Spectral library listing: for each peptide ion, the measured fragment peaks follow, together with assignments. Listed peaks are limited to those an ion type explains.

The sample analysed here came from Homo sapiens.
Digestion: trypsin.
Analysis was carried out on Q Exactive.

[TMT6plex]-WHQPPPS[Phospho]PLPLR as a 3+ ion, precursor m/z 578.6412
peak(110.071, 27) Imm-H
peak(167.118, 14) int. PP-CO
peak(175.118, 36) y1
peak(183.149, 22) int. PL-CO
peak(195.112, 13) int. PP
peak(211.143, 18) int. PL
peak(230.170, 100) cleaved tag
peak(277.157, 15) b2++
peak(341.186, 36) b3++
peak(368.228, 45) y3-NH3
peak(385.255, 37) y3
peak(388.254, 26) a1
peak(416.248, 71) b1
peak(525.312, 33) a2
peak(553.307, 89) b2
peak(595.391, 65) y5
peak(653.370, 13) a3
peak(664.412, 23) y6-H3PO4
peak(681.365, 32) b3
peak(761.464, 60) y7-H3PO4
peak(858.515, 11) y8-H3PO4
peak(955.569, 16) y9-H3PO4
Posterior probability: 99%

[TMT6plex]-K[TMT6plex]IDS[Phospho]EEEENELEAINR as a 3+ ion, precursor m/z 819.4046
peak(112.087, 13) Imm-R-NH3
peak(158.092, 15) y1-NH3
peak(175.118, 73) y1
peak(230.170, 100) cleaved tag
peak(272.135, 22) y2-NH3
peak(408.272, 66) b3++
peak(442.782, 19) b4-H3PO4++
peak(473.282, 35) y4
peak(507.302, 14) b5-H3PO4++
peak(571.826, 16) b6-H3PO4++
peak(587.426, 14) b1
peak(602.325, 16) y5
peak(700.868, 12) b8-H3PO4++
peak(715.407, 29) y6
peak(757.888, 19) b9-H3PO4++
peak(822.409, 19) b10-H3PO4++
peak(958.492, 18) y8
Posterior probability: 99%

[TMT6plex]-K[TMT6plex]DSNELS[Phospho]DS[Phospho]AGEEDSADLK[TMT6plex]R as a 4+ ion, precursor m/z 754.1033
peak(175.119, 53) y1
peak(230.170, 100) cleaved tag
peak(323.233, 54) y3++
peak(351.730, 51) b2++
peak(452.268, 23) b4++
peak(459.781, 71) y6++
peak(515.350, 11) y2-NH3
peak(516.789, 45) b5++
peak(573.332, 14) b6++
peak(587.428, 9) b1
peak(607.842, 14) b7-H3PO4++
peak(645.459, 13) y3
peak(665.356, 25) b8-H3PO4++
peak(674.847, 11) y10++
peak(702.453, 12) b2
peak(744.877, 16) y12-H3PO4++
peak(918.556, 9) y6
Posterior probability: 98%

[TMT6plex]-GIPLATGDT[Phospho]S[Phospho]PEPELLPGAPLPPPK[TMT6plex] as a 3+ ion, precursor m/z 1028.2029
peak(155.081, 19) int. PG
peak(183.149, 8) int. IP-CO
peak(195.112, 8) int. PP
peak(199.107, 10) int. PE-CO
peak(211.143, 9) int. IP
peak(226.118, 19) int. PGA
peak(227.102, 31) int. PE
peak(230.169, 12) cleaved tag
peak(285.693, 12) y3++
peak(287.190, 6) b1
peak(323.170, 12) int. PGAP
peak(334.220, 14) y4++
peak(340.185, 21) int. PEL
peak(372.280, 19) a2
peak(376.274, 27) y1
peak(400.274, 38) b2
peak(473.327, 45) y2
peak(570.380, 64) y3
peak(582.417, 9) a4
peak(610.411, 19) b4
peak(667.430, 100) y4
peak(681.447, 11) b5
peak(782.496, 6) b6
peak(839.520, 6) b7
peak(877.564, 7) y6
peak(954.541, 22) b8
peak(1037.583, 7) b9-H3PO4
peak(1102.681, 8) y9
Posterior probability: 99%